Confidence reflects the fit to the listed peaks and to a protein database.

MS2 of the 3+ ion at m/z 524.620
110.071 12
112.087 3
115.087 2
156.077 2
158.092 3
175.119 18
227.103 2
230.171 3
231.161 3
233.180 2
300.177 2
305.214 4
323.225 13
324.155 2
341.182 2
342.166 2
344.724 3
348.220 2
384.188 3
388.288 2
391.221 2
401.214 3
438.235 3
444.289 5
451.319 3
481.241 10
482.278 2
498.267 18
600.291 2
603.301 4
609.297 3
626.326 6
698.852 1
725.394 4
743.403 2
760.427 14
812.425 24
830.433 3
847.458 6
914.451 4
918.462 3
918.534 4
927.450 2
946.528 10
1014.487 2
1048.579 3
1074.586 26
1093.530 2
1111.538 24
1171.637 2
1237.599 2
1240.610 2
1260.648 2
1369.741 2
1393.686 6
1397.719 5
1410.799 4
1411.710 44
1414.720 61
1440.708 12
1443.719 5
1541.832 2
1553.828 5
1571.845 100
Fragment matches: 175.12 -> y(1), 401.21 -> y(3), 498.27 -> y(4), 626.33 -> y(5), 725.39 -> y(6), 812.43 -> y(7), 927.45 -> y(8), 1014.49 -> y(9), 1111.54 -> y(10), 231.16 -> b(1)(2+), 760.43 -> b(4), 847.46 -> b(5), 946.53 -> b(6), 1074.59 -> b(7), 1171.64 -> b(8), 158.09 -> y(1)-17, 384.19 -> y(3)-17, 481.24 -> y(4)-17, 609.30 -> y(5)-17, 1093.53 -> y(10)-18, 743.40 -> b(4)-17, 830.43 -> b(5)-17, 918.53 -> a(6), 1571.85 -> parent, 324.16 -> int PPE, 112.09 -> immonium R-17, 305.21 -> cleaved tag
Suggested sequence: [TMTpro]-RPSDSVQPPER (confident)
Modifications: a TMTpro tag on the N-terminus; Explained intensity: 56%; Backbone bonds with an ion: 9 of 10; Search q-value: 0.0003; Source protein: Rhotekin (Rtkn, Q6V7V2); Position in protein: 91-101; Observed mass: 1570.838 Da

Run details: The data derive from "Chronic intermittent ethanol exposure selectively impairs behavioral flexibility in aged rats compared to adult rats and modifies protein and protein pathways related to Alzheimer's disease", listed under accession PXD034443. Sample origin: Rattus norvegicus. The sample: material: hippocampus; time: aged (70 weeks old at start); tmt mix: ethanol gavage and water gavage rats; fraction: 13. Enzymatic digestion was performed using trypsin. Recorded on Q Exactive HF.